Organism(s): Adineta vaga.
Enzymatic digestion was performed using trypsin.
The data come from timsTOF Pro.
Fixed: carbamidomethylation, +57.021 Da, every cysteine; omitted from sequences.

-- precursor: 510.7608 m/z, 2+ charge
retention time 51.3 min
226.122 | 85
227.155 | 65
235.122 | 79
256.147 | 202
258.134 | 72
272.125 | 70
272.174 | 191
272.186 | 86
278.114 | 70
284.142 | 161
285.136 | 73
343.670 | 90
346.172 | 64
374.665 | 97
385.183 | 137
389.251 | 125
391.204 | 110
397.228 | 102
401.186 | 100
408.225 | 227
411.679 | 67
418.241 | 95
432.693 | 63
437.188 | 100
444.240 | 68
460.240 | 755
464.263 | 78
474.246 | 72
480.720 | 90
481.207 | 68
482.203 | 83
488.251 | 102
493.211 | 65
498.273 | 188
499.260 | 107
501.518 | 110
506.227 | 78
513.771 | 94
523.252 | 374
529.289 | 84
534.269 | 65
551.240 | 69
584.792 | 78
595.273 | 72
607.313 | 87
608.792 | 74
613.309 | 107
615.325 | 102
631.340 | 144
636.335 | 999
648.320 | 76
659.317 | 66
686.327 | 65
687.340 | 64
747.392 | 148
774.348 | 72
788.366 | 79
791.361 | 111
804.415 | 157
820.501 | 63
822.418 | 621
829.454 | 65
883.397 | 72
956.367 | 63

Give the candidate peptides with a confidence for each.
TPWIDFNK, secure

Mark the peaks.
408.225 y3, 523.252 y4, 636.335 y5, 822.418 y6, 460.240 y7++, 385.183 b3, 498.273 b4, 613.309 b5, 391.204 y3-NH3, 506.227 y4-NH3, 804.415 y6-H2O, 256.147 internal PW-CO, 284.142 internal PW, 659.317 internal PWIDF